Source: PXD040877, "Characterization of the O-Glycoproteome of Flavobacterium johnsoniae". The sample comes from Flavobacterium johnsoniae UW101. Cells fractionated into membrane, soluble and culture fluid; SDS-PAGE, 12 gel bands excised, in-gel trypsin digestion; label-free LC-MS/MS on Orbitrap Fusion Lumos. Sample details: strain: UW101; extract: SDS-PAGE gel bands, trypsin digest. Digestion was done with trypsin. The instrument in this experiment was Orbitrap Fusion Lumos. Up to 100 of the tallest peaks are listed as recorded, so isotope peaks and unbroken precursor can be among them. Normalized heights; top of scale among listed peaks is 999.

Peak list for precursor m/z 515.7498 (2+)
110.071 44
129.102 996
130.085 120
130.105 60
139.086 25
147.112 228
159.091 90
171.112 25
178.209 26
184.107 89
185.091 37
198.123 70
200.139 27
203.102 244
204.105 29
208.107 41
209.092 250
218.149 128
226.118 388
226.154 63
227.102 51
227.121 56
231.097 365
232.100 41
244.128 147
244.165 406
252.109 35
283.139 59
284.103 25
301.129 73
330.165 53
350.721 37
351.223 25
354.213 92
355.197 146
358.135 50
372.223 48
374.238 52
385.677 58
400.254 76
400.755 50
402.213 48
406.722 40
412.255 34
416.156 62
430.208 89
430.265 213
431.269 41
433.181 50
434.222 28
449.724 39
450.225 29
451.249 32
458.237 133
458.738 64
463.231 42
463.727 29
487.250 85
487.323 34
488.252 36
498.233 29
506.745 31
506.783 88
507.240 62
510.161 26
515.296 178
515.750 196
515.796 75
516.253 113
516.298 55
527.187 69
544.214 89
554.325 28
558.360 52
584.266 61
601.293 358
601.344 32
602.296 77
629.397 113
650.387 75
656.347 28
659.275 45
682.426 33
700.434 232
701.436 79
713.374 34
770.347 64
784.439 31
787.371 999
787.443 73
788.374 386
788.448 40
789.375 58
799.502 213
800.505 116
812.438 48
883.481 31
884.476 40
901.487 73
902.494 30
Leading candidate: DKWNDQPK, 99%
PTMs: none | Precursor error: -2.8 ppm | Cleavages seen: 7 of 7 | From protein: Lipopolysaccharide biosynthesis protein (Fjoh_0352, A5FN30) | Location: 139-146 | Protein's organism: Flavobacterium johnsoniae | Order not shown by the fragments: none
Assigned peaks:
* 129.102 = y1-H2O
* 130.085 = y1-NH3
* 130.105 = y1-H2O iso1
* 147.112 = y1
* 159.091 = immonium W
* 226.118 = b2-H2O
* 226.154 = y2-H2O
* 227.102 = b2-NH3
* 227.121 = b2-H2O iso1
* 244.128 = b2
* 244.165 = y2
* 301.129 = int WN
* 354.213 = y3-H2O
* 355.197 = y3-NH3
* 358.135 = int NDQ
* 372.223 = y3
* 385.677 = y6-NH3 2+
* 402.213 = a3
* 416.156 = int WND
* 430.208 = b3
* 449.724 = y7-NH3 2+
* 450.225 = y7-NH3 2+ iso1
* 458.237 = y7 2+
* 458.738 = y7 2+ iso1
* 487.250 = y4
* 488.252 = y4 iso1
* 506.745 = prec-H2O 2+
* 507.240 = prec-NH3 2+
* 515.750 = prec 2+
* 516.253 = prec 2+ iso1
* 544.214 = int WNDQ
* 584.266 = y5-NH3
* 601.293 = y5
* 602.296 = y5 iso1
* 659.275 = b5
* 770.347 = y6-NH3
* 787.371 = y6
* 788.374 = y6 iso1
* 789.375 = y6 iso2
Probably mixed in: KNHYIGVAK [z=2] - y2 218.149, y4 374.238, y5 487.323, y6 650.387, b5 656.347, b6 713.374, y7 787.443, b7 812.438, b8 883.481, y8 901.487